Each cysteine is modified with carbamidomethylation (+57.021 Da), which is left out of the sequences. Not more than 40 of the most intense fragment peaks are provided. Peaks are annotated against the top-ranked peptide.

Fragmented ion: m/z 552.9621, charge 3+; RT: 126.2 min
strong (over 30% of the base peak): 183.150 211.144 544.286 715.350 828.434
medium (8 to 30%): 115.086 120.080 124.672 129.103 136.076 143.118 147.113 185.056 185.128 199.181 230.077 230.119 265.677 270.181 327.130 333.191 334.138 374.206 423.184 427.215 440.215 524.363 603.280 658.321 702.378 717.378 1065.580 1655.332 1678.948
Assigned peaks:
y6 715.350
y4 544.286
y7 828.434
internal-PL-CO 183.150
internal-PL 211.144
y1-H2O 129.103
b3 327.130
b5 603.280
internal-PLY 374.206
b4 440.215
b2 230.077
imm. Y 136.076
y2 333.191
y1 147.113
y5 658.321
b4-NH3 423.184
First choice: DNPLYILLGNPNWK, 99%
Mods: none
Error: -1.6 ppm
Matched intensity: 64%
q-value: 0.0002
Neutral mass: 1655.864 Da

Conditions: Protein cleavage by trypsin. Recorded with HCD fragmentation (instrument: Orbitrap Exploris 480).